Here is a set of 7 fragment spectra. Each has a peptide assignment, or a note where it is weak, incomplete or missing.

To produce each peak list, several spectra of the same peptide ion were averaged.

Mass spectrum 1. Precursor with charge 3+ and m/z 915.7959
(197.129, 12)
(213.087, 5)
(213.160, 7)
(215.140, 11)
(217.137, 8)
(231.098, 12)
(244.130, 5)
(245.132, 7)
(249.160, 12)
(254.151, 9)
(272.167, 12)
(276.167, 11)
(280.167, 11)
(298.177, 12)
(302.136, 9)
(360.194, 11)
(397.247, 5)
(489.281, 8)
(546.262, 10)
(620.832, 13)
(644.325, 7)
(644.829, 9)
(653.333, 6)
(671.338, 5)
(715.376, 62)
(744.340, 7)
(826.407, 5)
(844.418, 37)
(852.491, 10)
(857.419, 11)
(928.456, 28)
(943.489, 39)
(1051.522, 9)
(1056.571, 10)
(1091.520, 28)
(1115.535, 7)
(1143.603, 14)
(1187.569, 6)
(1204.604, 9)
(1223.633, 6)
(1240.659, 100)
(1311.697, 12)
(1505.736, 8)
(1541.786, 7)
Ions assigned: y2 at 276.167 | y4 at 489.281 | y6 at 715.376 | y7 at 844.418 | y8 at 943.489 | y9 at 1056.571 | y10 at 1143.603 | y11 at 1240.659 | y11²⁺ at 620.832 | y12 at 1311.697 | y14 at 1541.786 | b6 at 744.340 | b7 at 857.419 | b8 at 928.456 | b9 at 1091.520 | b9²⁺ at 546.262 | b10 at 1204.604 | b11²⁺ at 653.333 | b13 at 1505.736 | y7-H2O at 826.407 | y11-NH3 at 1223.633 | b10-NH3 at 1187.569 | b11-H2O²⁺ at 644.325 | int IT-H2O at 197.129 | int TE-H2O at 213.087 | int LV at 213.160 | int IT at 215.140 | int TE at 231.098 | int DK at 244.130 | int PSL-H2O at 280.167 | int PSL at 298.177 | int TEA at 302.136 | int PSLV at 397.247 | b11-H2O²⁺ M+1 at 644.829
ID: AWDKNELAYITEAPSLVEPENVTR
Reliability: 0.99
Other contenders: none in contention

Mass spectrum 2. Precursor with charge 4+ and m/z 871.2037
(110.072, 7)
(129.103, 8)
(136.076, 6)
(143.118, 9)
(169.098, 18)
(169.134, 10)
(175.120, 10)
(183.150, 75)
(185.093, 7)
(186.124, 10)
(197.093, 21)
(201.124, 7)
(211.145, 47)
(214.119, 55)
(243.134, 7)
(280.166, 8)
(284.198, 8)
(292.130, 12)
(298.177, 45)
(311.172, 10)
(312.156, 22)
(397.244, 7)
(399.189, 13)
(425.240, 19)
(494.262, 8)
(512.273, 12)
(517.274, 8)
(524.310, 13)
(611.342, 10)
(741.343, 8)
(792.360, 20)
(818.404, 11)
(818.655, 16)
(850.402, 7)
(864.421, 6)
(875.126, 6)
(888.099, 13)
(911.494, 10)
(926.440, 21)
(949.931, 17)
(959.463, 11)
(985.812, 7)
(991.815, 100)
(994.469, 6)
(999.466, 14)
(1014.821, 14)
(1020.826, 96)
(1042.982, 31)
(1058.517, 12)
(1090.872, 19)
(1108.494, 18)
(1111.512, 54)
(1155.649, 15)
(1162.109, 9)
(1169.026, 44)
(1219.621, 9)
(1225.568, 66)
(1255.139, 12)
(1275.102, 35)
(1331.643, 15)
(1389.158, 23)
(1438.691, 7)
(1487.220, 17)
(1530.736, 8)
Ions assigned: y1 at 175.120 | y12 at 1155.649 | y18²⁺ at 911.494 | y23²⁺ at 1162.109 | y24²⁺ at 1219.621 | y25²⁺ at 1255.139 | b3 at 284.198 | a2 at 143.118 | imm H at 110.072 | imm Y at 136.076
ID: AVLEGVGYALADGMDVVHAC(cam)GIKPQSVTLIGGGAR
Reliability: 0.60
Other contenders: none in contention

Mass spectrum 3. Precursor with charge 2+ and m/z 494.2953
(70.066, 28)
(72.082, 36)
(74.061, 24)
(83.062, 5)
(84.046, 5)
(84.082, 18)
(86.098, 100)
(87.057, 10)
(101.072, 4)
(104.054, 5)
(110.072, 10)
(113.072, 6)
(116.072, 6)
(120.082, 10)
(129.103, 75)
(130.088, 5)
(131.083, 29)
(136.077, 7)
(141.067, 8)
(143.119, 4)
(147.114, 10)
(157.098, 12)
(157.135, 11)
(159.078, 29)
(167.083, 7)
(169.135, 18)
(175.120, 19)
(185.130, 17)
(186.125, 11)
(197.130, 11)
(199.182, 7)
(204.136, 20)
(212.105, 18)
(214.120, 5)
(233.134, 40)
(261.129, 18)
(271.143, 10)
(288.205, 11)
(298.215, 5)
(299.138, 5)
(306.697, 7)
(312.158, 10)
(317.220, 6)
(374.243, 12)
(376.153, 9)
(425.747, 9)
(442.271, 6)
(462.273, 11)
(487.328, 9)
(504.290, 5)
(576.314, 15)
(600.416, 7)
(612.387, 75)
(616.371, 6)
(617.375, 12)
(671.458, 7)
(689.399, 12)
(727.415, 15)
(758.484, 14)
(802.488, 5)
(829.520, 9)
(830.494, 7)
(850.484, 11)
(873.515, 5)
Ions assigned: y2 at 204.136 | y3 at 317.220 | y4 at 374.243 | y5 at 487.328 | y6 at 600.416 | y7 at 671.458 | y8 at 758.484 | y9 at 829.520 | b2 at 159.078 | y2-H2O at 186.125 | b2-H2O at 141.067 | b3-H2O at 212.105 | b4-H2O at 299.138 | a2 at 131.083 | int ALL at 298.215 | imm K-NH3 at 84.082 | imm L/I at 86.098
ID: ASASALLGIKG
Reliability: 0.99
Other contenders: none in contention

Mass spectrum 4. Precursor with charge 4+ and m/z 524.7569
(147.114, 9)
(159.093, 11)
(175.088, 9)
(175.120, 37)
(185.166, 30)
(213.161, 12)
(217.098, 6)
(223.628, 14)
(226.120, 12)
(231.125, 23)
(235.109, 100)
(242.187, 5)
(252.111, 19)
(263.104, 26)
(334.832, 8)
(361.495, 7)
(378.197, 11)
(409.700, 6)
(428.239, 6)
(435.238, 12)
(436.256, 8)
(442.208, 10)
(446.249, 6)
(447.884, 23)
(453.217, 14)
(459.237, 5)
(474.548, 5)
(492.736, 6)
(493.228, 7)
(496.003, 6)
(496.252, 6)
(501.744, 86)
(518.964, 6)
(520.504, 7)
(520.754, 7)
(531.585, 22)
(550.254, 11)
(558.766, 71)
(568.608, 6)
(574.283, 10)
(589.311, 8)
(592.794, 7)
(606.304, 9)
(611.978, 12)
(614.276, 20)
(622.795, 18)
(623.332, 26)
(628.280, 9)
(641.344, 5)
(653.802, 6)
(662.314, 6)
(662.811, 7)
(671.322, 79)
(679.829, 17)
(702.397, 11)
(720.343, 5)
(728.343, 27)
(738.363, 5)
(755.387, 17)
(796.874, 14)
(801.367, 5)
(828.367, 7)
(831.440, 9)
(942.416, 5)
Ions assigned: y1 at 175.120 | y3 at 446.249 | y3²⁺ at 223.628 | y6²⁺ at 409.700 | y7²⁺ at 453.217 | y8²⁺ at 501.744 | y8³⁺ at 334.832 | y9²⁺ at 558.766 | y10²⁺ at 622.795 | y11²⁺ at 671.322 | y11³⁺ at 447.884 | y12²⁺ at 728.343 | y13²⁺ at 796.874 | y13³⁺ at 531.585 | y14³⁺ at 574.283 | y15³⁺ at 611.978 | y15⁴⁺ at 459.237 | y16⁴⁺ at 496.003 | b2 at 263.104 | b5 at 641.344 | b6 at 755.387 | b6²⁺ at 378.197 | y3-H2O at 428.239 | y6-NH3 at 801.367 | y8-H2O²⁺ at 492.736 | y8-NH3²⁺ at 493.228 | y9-NH3²⁺ at 550.254 | y10-NH3²⁺ at 614.276 | y11-H2O²⁺ at 662.314 | y11-NH3²⁺ at 662.811 | b5-H2O at 623.332 | b6-NH3 at 738.363 | a2 at 235.109 | precursor-NH3⁴⁺ at 520.504 | int PQ at 226.120 | int LK at 242.187 | int HN at 252.111 | int PSWA at 442.208 | imm W at 159.093 | y16⁴⁺ M+1 at 496.252 | precursor-NH3⁴⁺ M+1 at 520.754
ID: DFLKHNPQNPSWADRDR
Reliability: 0.99
Other contenders: none in contention

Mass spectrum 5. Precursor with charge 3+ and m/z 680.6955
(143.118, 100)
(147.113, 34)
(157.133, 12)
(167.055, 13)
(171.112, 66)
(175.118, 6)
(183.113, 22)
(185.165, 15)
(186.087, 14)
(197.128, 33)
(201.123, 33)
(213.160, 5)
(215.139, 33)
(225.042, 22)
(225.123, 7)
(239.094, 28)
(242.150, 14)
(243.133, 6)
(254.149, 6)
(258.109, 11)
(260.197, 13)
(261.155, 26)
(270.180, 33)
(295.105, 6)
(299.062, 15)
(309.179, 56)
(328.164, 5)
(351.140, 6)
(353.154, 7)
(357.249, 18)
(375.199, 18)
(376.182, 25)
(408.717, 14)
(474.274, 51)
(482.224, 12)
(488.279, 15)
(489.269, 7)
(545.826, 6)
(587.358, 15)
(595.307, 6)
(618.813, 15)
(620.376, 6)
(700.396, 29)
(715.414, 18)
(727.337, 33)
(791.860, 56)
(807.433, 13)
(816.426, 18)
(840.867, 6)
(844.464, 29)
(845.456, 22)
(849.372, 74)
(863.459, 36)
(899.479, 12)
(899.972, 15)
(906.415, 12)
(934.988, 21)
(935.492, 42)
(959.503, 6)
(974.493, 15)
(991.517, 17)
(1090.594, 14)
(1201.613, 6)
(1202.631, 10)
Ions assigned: y1 at 147.113 | y3 at 261.155 | y4 at 376.182 | y5 at 489.269 | y8 at 844.464 | y9 at 959.503 | y11 at 1202.631 | y15²⁺ at 807.433 | y17²⁺ at 899.972 | y18²⁺ at 935.492 | b2 at 171.112 | b3 at 242.150 | a2 at 143.118 | int AGQA at 328.164 | y8 M+1 at 845.456
ID: AVAGQANLLDKDNQIIN(deam)GGK
Reliability: 0.80
Other contenders: AVAGQANLLDKDN(deam)QIINGGK (confidence 0.20)
These differ only in where the modification sits.

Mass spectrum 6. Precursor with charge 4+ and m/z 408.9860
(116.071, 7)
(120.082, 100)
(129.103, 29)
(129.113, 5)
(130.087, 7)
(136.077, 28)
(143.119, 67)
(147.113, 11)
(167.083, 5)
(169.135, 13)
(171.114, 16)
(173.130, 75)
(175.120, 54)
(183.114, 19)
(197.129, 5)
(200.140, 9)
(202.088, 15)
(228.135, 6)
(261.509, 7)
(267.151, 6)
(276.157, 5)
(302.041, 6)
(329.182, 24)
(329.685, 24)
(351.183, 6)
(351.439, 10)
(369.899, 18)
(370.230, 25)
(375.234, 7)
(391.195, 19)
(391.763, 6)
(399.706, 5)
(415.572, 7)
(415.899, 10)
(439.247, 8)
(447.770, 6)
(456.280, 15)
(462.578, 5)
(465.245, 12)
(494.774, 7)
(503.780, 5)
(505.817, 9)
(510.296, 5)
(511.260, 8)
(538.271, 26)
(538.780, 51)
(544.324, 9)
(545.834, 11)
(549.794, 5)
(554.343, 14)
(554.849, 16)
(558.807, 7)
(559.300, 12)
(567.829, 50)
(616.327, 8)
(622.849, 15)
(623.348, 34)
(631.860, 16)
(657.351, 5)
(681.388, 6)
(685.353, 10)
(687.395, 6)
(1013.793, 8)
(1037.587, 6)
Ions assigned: y1 at 147.113 | y2 at 276.157 | y4 at 559.300 | y5 at 687.395 | y8 at 1037.587 | y9²⁺ at 567.829 | y10²⁺ at 631.860 | y11²⁺ at 681.388 | b2 at 171.114 | y1-H2O at 129.103 | y1-NH3 at 130.087 | y8-H2O²⁺ at 510.296 | y10-H2O²⁺ at 622.849 | y10-NH3²⁺ at 623.348 | a2 at 143.119 | int TVQ at 329.182 | imm R at 129.113
ID: AVTVQPPRPKPWEK
Reliability: 0.99
Other contenders: none in contention

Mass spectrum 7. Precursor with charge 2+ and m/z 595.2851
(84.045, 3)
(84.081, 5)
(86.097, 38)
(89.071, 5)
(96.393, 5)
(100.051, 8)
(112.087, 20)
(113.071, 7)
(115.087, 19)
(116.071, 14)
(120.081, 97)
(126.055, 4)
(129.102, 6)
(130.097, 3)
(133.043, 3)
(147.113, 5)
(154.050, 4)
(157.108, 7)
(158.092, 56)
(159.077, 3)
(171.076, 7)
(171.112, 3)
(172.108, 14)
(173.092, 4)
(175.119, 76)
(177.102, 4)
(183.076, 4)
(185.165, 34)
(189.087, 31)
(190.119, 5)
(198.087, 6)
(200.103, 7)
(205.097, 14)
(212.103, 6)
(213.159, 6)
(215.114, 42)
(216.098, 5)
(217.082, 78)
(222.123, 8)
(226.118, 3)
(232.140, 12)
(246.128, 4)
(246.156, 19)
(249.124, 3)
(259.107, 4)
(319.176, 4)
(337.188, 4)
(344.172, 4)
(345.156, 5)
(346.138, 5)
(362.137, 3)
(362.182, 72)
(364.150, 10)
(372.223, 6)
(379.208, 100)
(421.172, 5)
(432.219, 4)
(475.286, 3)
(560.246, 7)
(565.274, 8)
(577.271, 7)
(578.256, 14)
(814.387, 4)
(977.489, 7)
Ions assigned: y1 at 175.119 | y2 at 246.156 | y4 at 432.219 | b2 at 200.103 | y1-H2O at 157.108 | y1-NH3 at 158.092 | b2-NH3 at 183.076 | a2 at 172.108 | int C(cam)LA at 345.156 | imm Q-NH3 at 84.045 | imm L/I at 86.097 | imm R-NH3 at 112.087 | imm C(cam) at 133.043
ID: AQC(cam)LAVDAN(deam)AR
Reliability: 0.90
Other contenders: none in contention

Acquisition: In terms of species, the sample is from Escherichia coli. The experiment used HCD for fragmentation.